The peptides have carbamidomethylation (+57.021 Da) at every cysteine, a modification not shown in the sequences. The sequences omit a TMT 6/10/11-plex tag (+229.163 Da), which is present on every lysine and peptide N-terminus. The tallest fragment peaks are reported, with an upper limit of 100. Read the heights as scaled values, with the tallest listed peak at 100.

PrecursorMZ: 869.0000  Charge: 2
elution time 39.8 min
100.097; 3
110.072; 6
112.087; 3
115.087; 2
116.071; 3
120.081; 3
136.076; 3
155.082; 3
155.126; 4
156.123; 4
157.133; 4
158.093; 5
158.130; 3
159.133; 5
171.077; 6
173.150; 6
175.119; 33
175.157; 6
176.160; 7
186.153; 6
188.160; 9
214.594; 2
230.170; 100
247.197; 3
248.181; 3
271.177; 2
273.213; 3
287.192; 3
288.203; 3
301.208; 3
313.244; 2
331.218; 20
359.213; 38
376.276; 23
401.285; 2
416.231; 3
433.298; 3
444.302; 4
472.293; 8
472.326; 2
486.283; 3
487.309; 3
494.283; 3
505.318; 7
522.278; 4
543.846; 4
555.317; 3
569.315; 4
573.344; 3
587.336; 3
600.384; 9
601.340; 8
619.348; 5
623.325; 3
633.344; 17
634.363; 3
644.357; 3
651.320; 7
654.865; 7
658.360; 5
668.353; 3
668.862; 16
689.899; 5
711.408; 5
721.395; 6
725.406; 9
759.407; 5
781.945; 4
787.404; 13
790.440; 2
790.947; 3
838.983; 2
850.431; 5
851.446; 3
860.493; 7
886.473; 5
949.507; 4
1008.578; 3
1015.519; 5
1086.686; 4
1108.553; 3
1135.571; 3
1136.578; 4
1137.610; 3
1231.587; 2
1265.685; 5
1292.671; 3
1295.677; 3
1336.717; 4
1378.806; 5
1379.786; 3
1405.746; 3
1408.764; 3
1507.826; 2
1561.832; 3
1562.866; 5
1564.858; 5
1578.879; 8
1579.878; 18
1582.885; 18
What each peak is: 175.12 y1 +R; 288.20 y2 +I; 401.29 y3 +L; 472.33 y4 +A; 600.38 y5 +Q; 1086.69 y7 +KE; 543.85 y7(2+); 689.90 y9(2+) +YE; 359.21 b1 +E; 522.28 b2 +Y; 651.32 b3 +E; 1008.58 b4 +K; 569.32 b5(2+) +E; 1265.69 b6 +Q; 633.34 b6(2+); 1336.72 b7 +A; 668.86 b7(2+); 725.41 b8(2+) +L; 781.95 b9(2+) +I; 158.09 y1-17; 271.18 y2-17; 331.22 a1; 494.28 a2; 623.33 a3; 860.49 precursor-17(2+); 112.09 imm R-17; 136.08 imm Y; 230.17 whole tag
Proposed sequence: EYEKEQALIR
Reliability: 90%
Mods: only the fixed ones
Theoretical neutral mass: 1735.9874 Da
Error: -1.1 ppm
Intensity explained: 48%
Backbone bonds with an ion: 9 of 9
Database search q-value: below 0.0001
Source protein: Titin (Ttn, A2ASS6)
Position in protein: 1219-1228
Species: Mus musculus
Precursor neutral mass: 1735.985 Da

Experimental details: The sample is from Mus musculus. Cleavage enzyme: trypsin. Spectra from Q Exactive HF.